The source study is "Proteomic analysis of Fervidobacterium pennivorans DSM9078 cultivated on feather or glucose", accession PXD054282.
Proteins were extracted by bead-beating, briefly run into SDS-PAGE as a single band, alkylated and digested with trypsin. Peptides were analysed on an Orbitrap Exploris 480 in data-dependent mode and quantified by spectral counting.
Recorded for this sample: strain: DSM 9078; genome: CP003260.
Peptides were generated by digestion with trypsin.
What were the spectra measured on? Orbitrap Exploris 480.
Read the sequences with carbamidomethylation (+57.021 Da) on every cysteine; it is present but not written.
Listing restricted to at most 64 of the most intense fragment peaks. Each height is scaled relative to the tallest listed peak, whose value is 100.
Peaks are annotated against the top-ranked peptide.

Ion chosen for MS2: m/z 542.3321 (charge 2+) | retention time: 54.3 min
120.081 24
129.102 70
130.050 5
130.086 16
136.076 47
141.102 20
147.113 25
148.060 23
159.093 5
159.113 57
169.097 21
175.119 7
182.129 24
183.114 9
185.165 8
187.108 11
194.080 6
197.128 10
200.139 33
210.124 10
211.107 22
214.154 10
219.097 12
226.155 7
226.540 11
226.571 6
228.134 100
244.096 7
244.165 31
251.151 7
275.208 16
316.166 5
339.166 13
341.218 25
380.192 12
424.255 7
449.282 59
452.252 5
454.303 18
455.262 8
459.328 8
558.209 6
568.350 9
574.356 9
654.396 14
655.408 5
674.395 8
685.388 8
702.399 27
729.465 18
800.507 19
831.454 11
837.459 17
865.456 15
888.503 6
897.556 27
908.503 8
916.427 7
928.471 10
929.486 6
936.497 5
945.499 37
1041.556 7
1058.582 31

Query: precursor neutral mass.
1082.650 Da, found by subtracting 1.00728 from the m/z and multiplying the difference by 2.

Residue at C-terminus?
K = lysine.

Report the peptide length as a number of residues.
Length: 10 residues.

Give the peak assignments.
147.113,y1
244.165,y2
454.303,y4
729.465,y6
800.507,y7
897.556,y8
449.282,y8^2+
187.108,b2
129.102,y1-H2O
130.086,y1-NH3
226.155,y2-H2O
169.097,b2-H2O
159.113,a2
316.166,int. PAF
654.396,int. PAFKPL
120.081,Imm-F

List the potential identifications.
* SVPAFKPLPK | 99%

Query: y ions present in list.
y1, y2, y4, y6, y7 and y8.

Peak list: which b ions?
b2.

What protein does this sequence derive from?
Uridine kinase (Ferpe_0373, H9UAH0), residues 220 to 229.

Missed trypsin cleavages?
None present.